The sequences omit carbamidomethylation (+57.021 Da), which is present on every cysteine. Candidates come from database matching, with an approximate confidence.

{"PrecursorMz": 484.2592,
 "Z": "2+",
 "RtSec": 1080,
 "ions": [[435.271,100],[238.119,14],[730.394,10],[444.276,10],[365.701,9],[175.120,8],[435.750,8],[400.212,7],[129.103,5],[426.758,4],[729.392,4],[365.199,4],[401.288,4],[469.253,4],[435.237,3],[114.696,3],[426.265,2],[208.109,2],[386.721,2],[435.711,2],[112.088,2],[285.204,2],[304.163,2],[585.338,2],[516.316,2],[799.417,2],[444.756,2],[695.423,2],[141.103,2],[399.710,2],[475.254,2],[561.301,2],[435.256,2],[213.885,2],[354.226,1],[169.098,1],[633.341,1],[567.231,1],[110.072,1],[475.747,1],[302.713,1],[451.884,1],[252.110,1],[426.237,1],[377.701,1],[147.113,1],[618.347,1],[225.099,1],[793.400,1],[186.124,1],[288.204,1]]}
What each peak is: 175.120 y(1), 288.204 y(2), 401.288 y(3), 516.316 y(4), 285.204 b(2), 567.231 b(4), 793.400 b(6), 585.338 y(5)-H3PO4, 354.226 b(3)-H3PO4, 469.253 b(4)-H3PO4, 695.423 b(6)-H3PO4, 435.271 prec-H3PO4 2+, 475.254 prec-H2O 2+, 475.747 prec-NH3 2+, 112.088 R-NH3 immonium
Top candidate: RKS[Phospho]DLLR (prob. 0.99)
Theoretical neutral mass: 966.5012 Da
Error: +2.8 ppm
Bond coverage: 5 of 6
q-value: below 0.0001
From protein: BTB/POZ domain-containing protein KCTD16 (KCTD16, Q68DU8)
Position in protein: 361-367
Protein's organism: Homo sapiens
Neutral mass: 966.504 Da
Stretches of unproven order: R1-K2

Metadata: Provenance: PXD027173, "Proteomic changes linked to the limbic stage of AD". The sample analysed here came from Homo sapiens. Sample details: material: brain tissue, perirhinal cortex; clinical group: Alzheimer's disease (Braak stage III-IV); extract: Fe(III)-IMAC phosphopeptide enrichment. The peptides come from proteins digested with trypsin. Fragment spectra were generated by HCD and measured on Q Exactive HF.